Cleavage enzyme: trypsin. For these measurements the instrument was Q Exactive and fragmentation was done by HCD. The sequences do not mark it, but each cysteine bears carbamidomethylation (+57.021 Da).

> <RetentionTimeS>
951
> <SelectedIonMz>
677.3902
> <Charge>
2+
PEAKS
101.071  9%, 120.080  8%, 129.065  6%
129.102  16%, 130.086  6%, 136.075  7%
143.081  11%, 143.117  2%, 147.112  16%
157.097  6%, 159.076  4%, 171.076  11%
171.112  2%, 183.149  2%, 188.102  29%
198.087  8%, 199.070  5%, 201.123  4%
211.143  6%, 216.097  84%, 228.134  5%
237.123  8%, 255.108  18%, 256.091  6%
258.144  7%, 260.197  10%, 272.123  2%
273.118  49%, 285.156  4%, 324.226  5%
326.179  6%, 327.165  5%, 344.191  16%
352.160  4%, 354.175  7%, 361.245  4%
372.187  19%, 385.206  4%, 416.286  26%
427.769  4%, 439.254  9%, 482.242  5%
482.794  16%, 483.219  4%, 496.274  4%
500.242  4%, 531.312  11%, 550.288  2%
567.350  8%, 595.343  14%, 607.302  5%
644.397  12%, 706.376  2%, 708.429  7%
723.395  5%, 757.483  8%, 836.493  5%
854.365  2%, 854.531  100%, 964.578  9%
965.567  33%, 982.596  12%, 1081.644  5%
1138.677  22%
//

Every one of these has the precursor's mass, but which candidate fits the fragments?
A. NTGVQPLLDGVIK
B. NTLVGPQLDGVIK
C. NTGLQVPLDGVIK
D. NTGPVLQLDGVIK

A

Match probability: 0.99
Annotated peaks: 101.071 is imm Q | 129.102 is y1-H2O | 130.086 is y1-NH3 | 147.112 is y1 | 157.097 is int GV | 159.076 is int TG | 183.149 is int PL-CO | 188.102 is a2 | 198.087 is b2-H2O | 199.070 is b2-NH3 | 211.143 is int PL | 216.097 is b2 | 228.134 is int VQ | 255.108 is b3-H2O | 256.091 is b3-NH3 | 258.144 is int TGV | 260.197 is y2 | 272.123 is int DGV | 273.118 is b3 | 285.156 is int GVQ | 324.226 is int PLL | 344.191 is a4 | 354.175 is b4-H2O | 372.187 is b4 | 385.206 is int LDGV | 416.286 is y4 | 427.769 is y8^2+ | 439.254 is int PLLD | 482.794 is y9-H2O^2+ | 483.219 is b5-NH3 | 496.274 is int PLLDG | 500.242 is b5 | 531.312 is y5 | 595.343 is int PLLDGV | 644.397 is y6 | 757.483 is y7 | 854.531 is y8 | 964.578 is y9-H2O | 965.567 is y9-NH3 | 982.596 is y9 | 1138.677 is y11